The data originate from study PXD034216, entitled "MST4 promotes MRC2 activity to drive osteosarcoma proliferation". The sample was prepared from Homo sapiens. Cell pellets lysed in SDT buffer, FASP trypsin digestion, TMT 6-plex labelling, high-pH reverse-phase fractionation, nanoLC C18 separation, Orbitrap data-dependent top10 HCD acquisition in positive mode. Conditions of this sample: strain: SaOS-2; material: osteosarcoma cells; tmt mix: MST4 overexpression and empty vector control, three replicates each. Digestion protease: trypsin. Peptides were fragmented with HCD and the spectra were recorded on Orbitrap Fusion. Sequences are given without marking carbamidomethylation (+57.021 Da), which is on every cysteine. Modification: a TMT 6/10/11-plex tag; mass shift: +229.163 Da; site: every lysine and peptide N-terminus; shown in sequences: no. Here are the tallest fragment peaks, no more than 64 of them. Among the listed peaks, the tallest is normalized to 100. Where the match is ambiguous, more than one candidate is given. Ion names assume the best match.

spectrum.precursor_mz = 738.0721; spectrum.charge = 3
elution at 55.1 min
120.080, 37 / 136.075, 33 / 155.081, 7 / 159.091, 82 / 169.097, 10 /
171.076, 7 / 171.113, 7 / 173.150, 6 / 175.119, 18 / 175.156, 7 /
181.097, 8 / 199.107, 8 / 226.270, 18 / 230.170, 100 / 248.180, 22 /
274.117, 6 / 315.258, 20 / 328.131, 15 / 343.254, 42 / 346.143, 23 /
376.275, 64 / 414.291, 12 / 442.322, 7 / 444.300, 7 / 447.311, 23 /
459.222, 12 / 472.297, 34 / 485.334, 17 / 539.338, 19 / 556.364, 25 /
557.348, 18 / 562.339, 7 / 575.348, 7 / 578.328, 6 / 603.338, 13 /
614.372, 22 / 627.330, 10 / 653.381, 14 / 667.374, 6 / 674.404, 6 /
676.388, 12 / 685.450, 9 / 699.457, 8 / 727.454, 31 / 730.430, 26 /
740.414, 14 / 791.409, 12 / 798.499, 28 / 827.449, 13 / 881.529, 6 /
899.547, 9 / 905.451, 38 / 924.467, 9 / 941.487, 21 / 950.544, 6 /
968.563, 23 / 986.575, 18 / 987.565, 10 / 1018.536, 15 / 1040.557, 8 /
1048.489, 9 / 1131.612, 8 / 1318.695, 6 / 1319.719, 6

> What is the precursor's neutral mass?
By the relation M = (m/z − 1.00728) × 3, M is 2211.194 Da.

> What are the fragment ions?
376.275	y1 +K
539.338	y2 +Y
653.381	y3 +N
740.414	y4 +S
827.449	y5 +S
941.487	y6 +N
1040.557	y7 +V
343.254	b1 +L
442.322	b2 +V
557.348	b3 +D
614.372	b4 +G
727.454	b5 +L
798.499	b6 +A
899.547	b7 +T
986.575	b8 +S
924.467	y6-NH3
791.409	y12-NH3^2
881.529	b7-H2O
968.563	b8-H2O
315.258	a1
699.457	a5
171.113	GL internal
274.117	SW internal
136.075	immonium Y
159.091	immonium W
230.170	intact tag

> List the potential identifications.
LVDGLATSWVNSSNYK, probability 99%